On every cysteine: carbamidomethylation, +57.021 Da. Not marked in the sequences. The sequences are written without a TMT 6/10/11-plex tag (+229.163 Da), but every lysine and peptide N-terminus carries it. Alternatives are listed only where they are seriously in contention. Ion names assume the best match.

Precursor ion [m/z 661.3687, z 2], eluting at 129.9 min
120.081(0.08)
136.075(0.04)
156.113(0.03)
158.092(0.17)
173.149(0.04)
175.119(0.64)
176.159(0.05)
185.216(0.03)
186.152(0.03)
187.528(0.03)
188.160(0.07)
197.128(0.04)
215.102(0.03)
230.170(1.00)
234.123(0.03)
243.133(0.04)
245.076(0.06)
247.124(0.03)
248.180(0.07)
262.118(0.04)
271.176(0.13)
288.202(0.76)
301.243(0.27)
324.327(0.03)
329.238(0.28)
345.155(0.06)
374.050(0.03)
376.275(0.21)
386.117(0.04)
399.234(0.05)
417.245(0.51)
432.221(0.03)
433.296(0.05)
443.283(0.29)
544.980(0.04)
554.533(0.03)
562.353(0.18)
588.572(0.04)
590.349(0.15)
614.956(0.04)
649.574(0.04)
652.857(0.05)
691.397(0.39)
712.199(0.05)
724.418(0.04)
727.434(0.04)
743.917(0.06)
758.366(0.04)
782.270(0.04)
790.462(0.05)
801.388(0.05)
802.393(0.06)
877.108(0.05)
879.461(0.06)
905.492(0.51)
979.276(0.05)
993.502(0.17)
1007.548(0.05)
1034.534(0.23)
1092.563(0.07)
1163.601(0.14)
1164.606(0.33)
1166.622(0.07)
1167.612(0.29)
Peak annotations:
m/z 175.12: y1
m/z 288.20: y2
m/z 417.25: y3
m/z 879.46: y7
m/z 993.50: y8
m/z 329.24: b1
m/z 443.28: b2
m/z 590.35: b3
m/z 691.40: b4
m/z 790.46: b5
m/z 905.49: b6
m/z 1034.53: b7
m/z 158.09: y1-NH3
m/z 271.18: y2-NH3
m/z 399.23: y3-H2O
m/z 301.24: a1
m/z 562.35: a3
m/z 652.86: precursor-NH3++
m/z 215.10: internal VD
m/z 234.12: internal NF-CO
m/z 243.13: internal Q[+0.9840]I
m/z 245.08: internal DQ[+0.9840]
m/z 262.12: internal NF
m/z 120.08: imm(F)
m/z 230.17: cleaved tag
Rank 1: VNFTVDQ[+0.9840]IR
Assignment confidence: 0.99
Monoisotopic mass: 1320.7241 Da
Error: -0.9 ppm
Intensity explained: 71%
Bonds covered: 8 of 8
Source protein: Elongation factor 2 (EEF2, P13639)
Protein positions: 2-10
Protein's organism: Homo sapiens
Precursor neutral mass: 1320.723 Da

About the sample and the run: Sampled organism(s): Homo sapiens. Recorded for this sample: material: lung tissue; clinical group: never-smoker lung adenocarcinoma without EGFR or ALK alteration; extract: tryptic peptides, high-pH reversed-phase fraction, global proteome; fraction: 12. Enzymatic digestion was performed using trypsin. Measured on Q Exactive (HCD).